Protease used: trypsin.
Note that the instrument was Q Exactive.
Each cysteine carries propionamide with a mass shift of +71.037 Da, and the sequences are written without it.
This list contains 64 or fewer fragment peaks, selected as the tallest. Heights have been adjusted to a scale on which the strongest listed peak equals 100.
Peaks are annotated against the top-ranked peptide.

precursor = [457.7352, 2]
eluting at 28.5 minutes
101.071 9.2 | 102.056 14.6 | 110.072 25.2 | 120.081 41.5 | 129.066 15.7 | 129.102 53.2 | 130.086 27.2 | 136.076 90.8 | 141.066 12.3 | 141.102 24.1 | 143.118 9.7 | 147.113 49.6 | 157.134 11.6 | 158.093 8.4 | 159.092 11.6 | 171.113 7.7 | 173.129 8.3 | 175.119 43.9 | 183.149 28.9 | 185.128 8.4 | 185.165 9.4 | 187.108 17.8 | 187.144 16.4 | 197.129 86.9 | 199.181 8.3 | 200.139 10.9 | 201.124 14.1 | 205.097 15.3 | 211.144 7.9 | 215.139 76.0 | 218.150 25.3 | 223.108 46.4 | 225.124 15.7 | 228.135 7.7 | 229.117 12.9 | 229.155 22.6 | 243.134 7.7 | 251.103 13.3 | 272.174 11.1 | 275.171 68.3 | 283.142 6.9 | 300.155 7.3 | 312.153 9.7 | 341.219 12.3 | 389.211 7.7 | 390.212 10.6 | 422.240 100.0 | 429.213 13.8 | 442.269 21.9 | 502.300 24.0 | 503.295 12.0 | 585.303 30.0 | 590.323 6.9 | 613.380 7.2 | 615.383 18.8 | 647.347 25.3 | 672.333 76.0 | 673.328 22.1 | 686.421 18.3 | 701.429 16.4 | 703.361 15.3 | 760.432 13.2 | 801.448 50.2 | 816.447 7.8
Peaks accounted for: 147.11 (y1 +K) | 218.15 (y2 +A) | 275.17 (y3 +G) | 422.24 (y4 +F) | 585.30 (y5 +Y) | 672.33 (y6 +S) | 243.13 (b2 +EL) | 129.10 (y1-H2O) | 130.09 (y1-NH3) | 200.14 (y2-H2O) | 201.12 (y2-NH3) | 225.12 (b2-H2O) | 312.15 (b3-H2O) | 102.06 (a1) | 215.14 (a2) | 101.07 (int. GA-CO) | 129.07 (int. GA) | 205.10 (int. FG) | 223.11 (int. SY-CO) | 251.10 (int. SY) | 120.08 (imm. F) | 136.08 (imm. Y)
ID: ELSYFGAK (almost certain)
PTMs: none
Elemental formula: C43H63N9O13
Calculated mass: 913.4545 Da
Bond coverage: 6 of 7
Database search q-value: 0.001
Specificity: one end was not made by the enzyme
Order not shown by the fragments: E1-L2